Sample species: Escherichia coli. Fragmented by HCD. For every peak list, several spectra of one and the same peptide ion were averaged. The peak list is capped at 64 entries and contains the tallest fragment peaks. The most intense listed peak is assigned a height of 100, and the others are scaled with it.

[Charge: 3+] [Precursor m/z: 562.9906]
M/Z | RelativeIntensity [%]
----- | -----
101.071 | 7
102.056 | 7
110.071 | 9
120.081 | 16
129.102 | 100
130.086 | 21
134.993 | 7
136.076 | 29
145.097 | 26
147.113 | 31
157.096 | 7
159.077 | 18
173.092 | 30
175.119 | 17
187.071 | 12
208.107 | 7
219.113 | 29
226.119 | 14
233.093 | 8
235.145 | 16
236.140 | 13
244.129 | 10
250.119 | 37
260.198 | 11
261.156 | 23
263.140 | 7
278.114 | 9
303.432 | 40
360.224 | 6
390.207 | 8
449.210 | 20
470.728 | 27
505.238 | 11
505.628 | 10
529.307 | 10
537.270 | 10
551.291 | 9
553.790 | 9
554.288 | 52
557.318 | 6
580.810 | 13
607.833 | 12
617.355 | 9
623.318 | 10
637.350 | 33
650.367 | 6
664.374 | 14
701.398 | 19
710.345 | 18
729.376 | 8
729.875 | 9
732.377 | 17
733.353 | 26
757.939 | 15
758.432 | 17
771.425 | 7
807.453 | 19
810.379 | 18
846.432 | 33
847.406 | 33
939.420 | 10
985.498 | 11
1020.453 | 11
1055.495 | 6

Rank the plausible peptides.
{"TALKLGMDRDIIVNK": "very strong, 99%"}

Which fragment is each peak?
ion	m/z
y1 +K	147.113
y2 +N	261.156
y3 +V	360.224
y10^2+	580.810
y11^2+ +L	637.350
y13^2+ +LK	757.939
y13^3+	505.628
y14^3+ +A	529.307
b2 +TA	173.092
b10^2+	551.291
b11^2+ +I	607.833
b12^2+ +I	664.374
y1-18	129.102
y1-17	130.086
y2-17	244.129
a2	145.097
prec-17^3+	557.318
y13^2+ isotope	758.432